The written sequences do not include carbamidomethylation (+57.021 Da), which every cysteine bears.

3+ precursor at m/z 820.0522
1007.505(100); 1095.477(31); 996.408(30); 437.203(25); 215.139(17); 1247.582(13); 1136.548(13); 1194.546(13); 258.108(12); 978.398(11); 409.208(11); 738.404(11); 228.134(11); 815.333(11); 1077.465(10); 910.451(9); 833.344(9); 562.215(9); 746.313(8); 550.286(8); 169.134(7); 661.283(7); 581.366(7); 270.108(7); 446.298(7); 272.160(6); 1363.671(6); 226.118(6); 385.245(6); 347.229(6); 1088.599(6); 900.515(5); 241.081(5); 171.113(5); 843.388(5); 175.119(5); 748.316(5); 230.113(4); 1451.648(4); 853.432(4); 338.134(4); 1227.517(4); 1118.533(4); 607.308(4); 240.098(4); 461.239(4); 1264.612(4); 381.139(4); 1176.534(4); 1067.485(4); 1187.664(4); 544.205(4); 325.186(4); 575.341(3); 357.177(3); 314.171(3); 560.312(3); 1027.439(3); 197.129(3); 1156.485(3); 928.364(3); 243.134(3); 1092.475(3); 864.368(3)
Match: [Acetyl]-KDGSCGVSYVVQEPGDYEVSIK
Posterior probability: 0.85
Modified residues: acetylation on the N-terminus | Formula: C106H164N26O39S | Theoretical neutral mass: 2457.1370 Da | Precursor error: -0.9 ppm | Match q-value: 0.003 | Measured neutral mass: 2457.135 Da
Marked peaks: 1007.505 [y9] | 1095.477 [b10] | 996.408 [b9] | 215.139 [y4-17^2+] | 1247.582 [y11-17] | 1136.548 [y10] | 1194.546 [b11] | 258.108 [int QE] | 978.398 [b9-18] | 738.404 [y6] | 228.134 [int VQ] | 815.333 [b8-18] | 1077.465 [b10-18] | 910.451 [y8] | 833.344 [b8] | 562.215 [int PGDYE] | 746.313 [b7] | 661.283 [int PGDYEV] | 270.108 [int PGD] | 446.298 [y4] | 1363.671 [y12] | 347.229 [y3] | 171.113 [b1] | 230.113 [int QE-28] | 1451.648 [b13] | 853.432 [y7] | 1118.533 [y10-18] | 240.098 [int QE-18] | 1264.612 [y11] | 1176.534 [b11-18] | 1067.485 [a10] | 575.341 [y5] | 357.177 [int VQE]

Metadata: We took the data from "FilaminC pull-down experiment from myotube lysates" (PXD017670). Species in the dataset: Homo sapiens and Mus musculus. Pull-down study testing whether FILIP1 and other myotube proteins bind differently to two filamin C (FLNc) fragments. His-tagged FLNc domains 1-3 and domains 18-21 on Ni-NTA beads were used as bait in lysates of differentiated mouse C2 myotubes, with empty beads as control; one gel band per lane was analysed. Sample details: strain: C2 myotubes; material: myotube lysate pull-down eluate (gel band). The enzyme used for digestion was trypsin. What were the spectra measured on? Q Exactive. Where isotope peaks gave a fragment's charge, it was converted to its singly charged m/z.